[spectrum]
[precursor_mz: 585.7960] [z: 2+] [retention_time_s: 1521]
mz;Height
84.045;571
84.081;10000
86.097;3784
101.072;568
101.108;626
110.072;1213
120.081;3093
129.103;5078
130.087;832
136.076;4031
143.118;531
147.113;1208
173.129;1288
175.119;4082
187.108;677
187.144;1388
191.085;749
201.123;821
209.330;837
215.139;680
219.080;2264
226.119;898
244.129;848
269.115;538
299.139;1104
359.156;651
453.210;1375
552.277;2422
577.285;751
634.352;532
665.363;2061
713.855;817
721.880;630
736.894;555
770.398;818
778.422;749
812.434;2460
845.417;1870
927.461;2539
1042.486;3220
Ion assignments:
imm K-17	84.081
y1	175.119
imm Y	136.076
imm L/I	86.097
y8	1042.486
imm F	120.081
y7	927.461
y6	812.434
y4	552.277
y5	665.363
y3	453.210
b2-18	226.119
b2	244.129
p-17^2	577.285
b3	359.156
a1	101.108
Proposed peptides:
1) KDDFLVYDR (99%)
Molecular formula: C53H79N13O17; Precursor mass error: +4.9 ppm; Matched intensity: 62%; Cleavages seen: 7 of 8; Order taken from the database: Y7-D8

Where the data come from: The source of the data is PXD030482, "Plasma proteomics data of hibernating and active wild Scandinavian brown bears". Organism(s): Ursus arctos arctos. Protein cleavage by trypsin. Mass spectrometer Q Exactive HF, fragmentation HCD.